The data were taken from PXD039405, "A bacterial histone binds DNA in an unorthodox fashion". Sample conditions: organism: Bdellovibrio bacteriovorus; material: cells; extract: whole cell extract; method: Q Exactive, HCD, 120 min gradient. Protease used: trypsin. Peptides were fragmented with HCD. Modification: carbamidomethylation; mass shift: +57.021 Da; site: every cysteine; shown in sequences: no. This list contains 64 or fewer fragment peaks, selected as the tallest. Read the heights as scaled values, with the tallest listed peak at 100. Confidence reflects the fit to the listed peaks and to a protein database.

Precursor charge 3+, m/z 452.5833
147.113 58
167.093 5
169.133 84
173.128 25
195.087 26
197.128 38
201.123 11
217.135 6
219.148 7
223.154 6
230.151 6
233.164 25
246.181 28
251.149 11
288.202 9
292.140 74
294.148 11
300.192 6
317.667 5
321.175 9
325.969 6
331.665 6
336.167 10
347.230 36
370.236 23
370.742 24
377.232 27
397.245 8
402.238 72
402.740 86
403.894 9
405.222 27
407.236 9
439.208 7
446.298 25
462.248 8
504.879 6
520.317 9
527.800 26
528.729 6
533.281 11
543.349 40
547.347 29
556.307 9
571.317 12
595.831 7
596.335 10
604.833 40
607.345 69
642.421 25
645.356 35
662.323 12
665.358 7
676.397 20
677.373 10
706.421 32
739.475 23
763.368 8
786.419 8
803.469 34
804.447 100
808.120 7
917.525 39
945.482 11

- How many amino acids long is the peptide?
  A total of 13 residues.

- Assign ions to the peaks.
  147.113 y1 +K, 246.181 y2 +V, 347.230 y3 +T, 446.298 y4 +V, 547.347 y5 +T, 676.397 y6 +E, 804.447 y8 +GA, 917.525 y9 +L, 527.800 y10(2+) +H, 556.307 y11(2+) +G, 604.833 y12(2+) +P, 439.208 b4, 595.831 y12-18(2+), 217.135 a2, 292.140 int PGH, 300.192 int VTV, 405.222 int PGHL, 462.248 int PGHLG, 533.281 int PGHLGA, 596.335 y12-18(2+) isotope

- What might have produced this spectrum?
  FPGHLGAETVTVK (confidence 0.99)